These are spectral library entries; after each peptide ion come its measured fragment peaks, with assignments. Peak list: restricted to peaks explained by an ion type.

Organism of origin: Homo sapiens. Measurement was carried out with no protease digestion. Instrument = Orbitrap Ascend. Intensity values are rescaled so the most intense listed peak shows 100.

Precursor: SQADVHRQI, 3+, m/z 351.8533
110.071 ; intensité 24 (immonium H)
326.699 ; intensité 22 (y5^2)
416.262 ; intensité 36 (y3)
553.321 ; intensité 100 (y4)
652.391 ; intensité 11 (y5)
767.417 ; intensité 27 (y6)
838.453 ; intensité 21 (y7)
949.487 ; intensité 26 (y8-17)
Match confidence: 99%